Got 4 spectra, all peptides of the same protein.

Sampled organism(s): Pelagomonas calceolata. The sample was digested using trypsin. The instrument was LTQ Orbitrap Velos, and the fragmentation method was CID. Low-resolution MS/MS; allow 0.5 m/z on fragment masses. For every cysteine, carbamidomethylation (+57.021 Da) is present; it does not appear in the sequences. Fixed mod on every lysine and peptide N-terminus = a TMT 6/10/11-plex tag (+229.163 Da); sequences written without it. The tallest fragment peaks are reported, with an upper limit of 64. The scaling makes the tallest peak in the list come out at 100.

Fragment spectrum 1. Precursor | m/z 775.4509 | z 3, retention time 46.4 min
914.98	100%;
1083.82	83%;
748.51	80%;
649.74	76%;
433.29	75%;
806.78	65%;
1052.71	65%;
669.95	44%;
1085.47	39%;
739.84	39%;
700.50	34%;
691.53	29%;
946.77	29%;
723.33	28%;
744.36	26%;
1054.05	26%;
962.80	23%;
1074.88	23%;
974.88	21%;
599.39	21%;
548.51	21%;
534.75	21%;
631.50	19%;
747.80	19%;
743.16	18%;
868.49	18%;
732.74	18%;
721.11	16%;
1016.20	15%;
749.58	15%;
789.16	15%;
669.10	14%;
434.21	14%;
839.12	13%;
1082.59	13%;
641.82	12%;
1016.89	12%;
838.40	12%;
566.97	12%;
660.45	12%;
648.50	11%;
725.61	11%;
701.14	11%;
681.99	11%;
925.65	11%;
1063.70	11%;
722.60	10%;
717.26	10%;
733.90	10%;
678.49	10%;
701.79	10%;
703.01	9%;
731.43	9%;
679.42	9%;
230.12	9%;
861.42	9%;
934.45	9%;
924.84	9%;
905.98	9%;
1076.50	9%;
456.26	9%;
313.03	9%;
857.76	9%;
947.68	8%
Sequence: M[+15.9949]VIGKEETTIVTDGK - 0.99
Ions assigned:
y2: 433.29
y2 iso1: 434.21
y3: 548.51
b6 2+: 566.97
b7 2+ or y4-H2O: 631.50
y4: 649.74
b8 2+: 681.99
b9 2+: 732.74
y5: 748.51
y5 iso1: 749.58
b10 2+: 789.16
b13 2+: 946.77
y7: 962.80
y14 2+: 974.88
y8: 1063.70

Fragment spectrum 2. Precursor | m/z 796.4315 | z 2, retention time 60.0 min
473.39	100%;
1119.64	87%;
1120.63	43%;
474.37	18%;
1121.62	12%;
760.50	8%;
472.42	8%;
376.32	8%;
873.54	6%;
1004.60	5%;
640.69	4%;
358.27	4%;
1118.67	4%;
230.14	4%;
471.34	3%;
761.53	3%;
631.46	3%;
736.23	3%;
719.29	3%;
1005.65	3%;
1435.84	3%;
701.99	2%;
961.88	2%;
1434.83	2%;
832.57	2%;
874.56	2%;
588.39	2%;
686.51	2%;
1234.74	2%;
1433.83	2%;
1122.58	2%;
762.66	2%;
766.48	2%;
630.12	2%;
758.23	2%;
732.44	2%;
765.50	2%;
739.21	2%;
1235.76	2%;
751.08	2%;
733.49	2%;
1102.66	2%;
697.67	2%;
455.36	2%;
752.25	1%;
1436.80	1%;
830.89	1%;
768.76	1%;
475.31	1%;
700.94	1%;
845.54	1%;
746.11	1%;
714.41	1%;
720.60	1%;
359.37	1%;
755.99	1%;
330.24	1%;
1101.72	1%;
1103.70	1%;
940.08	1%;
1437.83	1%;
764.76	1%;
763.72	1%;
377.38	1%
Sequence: QLCELMDPK - 0.99
Ions assigned:
b1: 358.27
y1: 376.32
y1 iso1: 377.38
b2: 471.34
y6-H2O 2+: 472.42
y2: 473.39
y2 iso1: 474.37
y3: 588.39
b3: 631.46
b4: 760.50
b4 iso1: 761.53
y5: 832.57
b5: 873.54
b5 iso1: 874.56
b6: 1004.60
b6 iso1: 1005.65
b7: 1119.64
b7 iso1: 1120.63
y7: 1121.62
y7 iso1: 1122.58
y8: 1234.74
y8 iso1: 1235.76

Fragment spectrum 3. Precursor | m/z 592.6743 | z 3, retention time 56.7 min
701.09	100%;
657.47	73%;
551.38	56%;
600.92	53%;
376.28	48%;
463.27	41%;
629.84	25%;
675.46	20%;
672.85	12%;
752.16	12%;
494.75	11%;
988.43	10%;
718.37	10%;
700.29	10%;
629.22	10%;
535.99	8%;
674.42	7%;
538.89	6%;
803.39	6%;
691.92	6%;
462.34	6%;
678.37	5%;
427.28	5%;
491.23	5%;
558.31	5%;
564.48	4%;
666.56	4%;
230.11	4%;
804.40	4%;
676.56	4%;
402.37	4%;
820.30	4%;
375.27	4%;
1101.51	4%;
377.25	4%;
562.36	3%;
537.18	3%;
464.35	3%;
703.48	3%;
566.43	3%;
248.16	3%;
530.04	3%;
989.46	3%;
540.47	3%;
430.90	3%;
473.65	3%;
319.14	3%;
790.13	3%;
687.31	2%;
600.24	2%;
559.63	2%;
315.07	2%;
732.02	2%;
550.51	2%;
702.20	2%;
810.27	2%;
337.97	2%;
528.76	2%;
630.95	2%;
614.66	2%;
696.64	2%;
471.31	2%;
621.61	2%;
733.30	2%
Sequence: NCGIEGQIVLSK - 0.99
Ions assigned:
y1: 376.28
y1 iso1: 377.25
b6 2+: 430.90
y2: 463.27
y2 iso1: 464.35
b7 2+: 494.75
b8 2+: 551.38
b9 2+: 600.92
b10 2+: 657.47
b4: 674.42
y4: 675.46
y4 iso1: 676.56
b11 2+: 701.09
b5: 803.39
b7: 988.43
b7 iso1: 989.46
b8: 1101.51

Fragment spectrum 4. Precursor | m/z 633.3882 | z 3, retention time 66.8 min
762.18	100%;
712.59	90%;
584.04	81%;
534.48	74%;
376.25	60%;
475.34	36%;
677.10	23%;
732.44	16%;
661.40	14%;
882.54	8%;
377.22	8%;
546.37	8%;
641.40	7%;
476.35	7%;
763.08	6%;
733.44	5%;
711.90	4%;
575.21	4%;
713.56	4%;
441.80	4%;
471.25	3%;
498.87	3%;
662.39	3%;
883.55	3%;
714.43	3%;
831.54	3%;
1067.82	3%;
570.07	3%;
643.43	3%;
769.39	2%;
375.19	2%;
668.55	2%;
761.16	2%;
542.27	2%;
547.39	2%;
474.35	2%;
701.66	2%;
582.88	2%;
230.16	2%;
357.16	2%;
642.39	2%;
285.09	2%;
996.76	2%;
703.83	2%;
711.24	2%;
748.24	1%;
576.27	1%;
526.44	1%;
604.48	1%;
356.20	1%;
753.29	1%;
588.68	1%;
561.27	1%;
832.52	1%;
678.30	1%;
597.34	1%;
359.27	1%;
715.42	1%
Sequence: AQLVAGINAVADAVK - 0.99
Ions assigned:
y1: 376.25
y1 iso1: 377.22
b7 2+: 441.80
y2: 475.34
y2 iso1: 476.35
b8 2+: 498.87
b9 2+: 534.48
b3: 542.27
y3: 546.37
y3 iso1: 547.39
b10 2+: 584.04
b4: 641.40
b4 iso1: 642.39
y4-H2O: 643.43
y4: 661.40
y4 iso1: 662.39
b12 2+: 677.10
b13 2+: 712.59
y5: 732.44
y5 iso1: 733.44
b14 2+: 762.18
b6: 769.39
y6: 831.54
y6 iso1: 832.52
b7: 882.54
b7 iso1: 883.55

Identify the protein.
Uncharacterized protein (PCAL00307_LOCUS4176, A0A7S3ZNC5).

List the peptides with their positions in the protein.
AQLVAGINAVADAVK (40-54), QLCELMDPK (237-245), MVIGKEETTIVTDGK (349-363), NCGIEGQIVLSK (485-496).

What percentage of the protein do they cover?
Coverage = 51/577 residues = 9%.